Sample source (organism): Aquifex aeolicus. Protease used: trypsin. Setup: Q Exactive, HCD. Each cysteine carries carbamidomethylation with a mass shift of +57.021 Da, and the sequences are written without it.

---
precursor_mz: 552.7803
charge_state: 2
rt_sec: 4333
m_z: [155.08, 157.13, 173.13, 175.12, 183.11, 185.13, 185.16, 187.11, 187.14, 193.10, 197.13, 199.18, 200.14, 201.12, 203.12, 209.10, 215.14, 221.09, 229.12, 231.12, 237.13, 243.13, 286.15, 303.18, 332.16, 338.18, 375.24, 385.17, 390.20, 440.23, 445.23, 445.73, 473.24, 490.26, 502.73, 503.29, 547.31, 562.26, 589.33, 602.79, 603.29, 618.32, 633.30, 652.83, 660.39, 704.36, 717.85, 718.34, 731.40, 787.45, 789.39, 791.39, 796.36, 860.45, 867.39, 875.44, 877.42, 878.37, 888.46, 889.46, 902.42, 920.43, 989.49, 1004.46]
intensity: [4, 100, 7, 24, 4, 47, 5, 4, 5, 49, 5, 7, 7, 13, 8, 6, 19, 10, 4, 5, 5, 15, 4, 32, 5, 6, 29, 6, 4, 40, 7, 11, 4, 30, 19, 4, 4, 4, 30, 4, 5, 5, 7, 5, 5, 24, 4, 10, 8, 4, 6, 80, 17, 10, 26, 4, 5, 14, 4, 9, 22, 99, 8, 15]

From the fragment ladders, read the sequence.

The precursor ion (m/z 552.7803, charge 2+) has a neutral mass of 1103.546 Da.

The y-ion series, read from the C-terminus, with a start of 19.018 (water plus a proton):
y1 175.12: +156.10 = R
y3 375.24: +200.12 = possibly L/I + S, or T + V
y4 490.26: +115.02 = D
y5 589.33: +99.07 = V
y6 704.36: +115.03 = D
y7 791.39: +87.03 = S
y8 920.43: +129.04 = E
What is left from the last y ion to MH+: 184.12 = possibly A + L/I

Result: [gap 184.12]ESDVD[gap 200.12]R, incomplete where a mass is shown.

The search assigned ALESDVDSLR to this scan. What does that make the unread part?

184.12 Da is AL, whose residues add up to 184.121.
200.12 Da is SL, whose residues add up to 200.116.
Whole peptide: calculated 1103.546 Da, measured 1103.546.

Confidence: 99%
Matched peaks:
| m/z | ion |
|---|---|
| 157.13 | a2 |
| 173.13 | int(SL-CO) |
| 175.12 | y1 |
| 183.11 | int(SL-H2O) |
| 185.13 | b2 |
| 201.12 | int(SL) |
| 215.14 | int(LE-CO) |
| 243.13 | int(LE) |
| 375.24 | y3 |
| 473.24 | y4-NH3 |
| 490.26 | y4 |
| 589.33 | y5 |
| 704.36 | y6 |
| 791.39 | y7 |
| 902.42 | y8-H2O |
| 920.43 | y8 |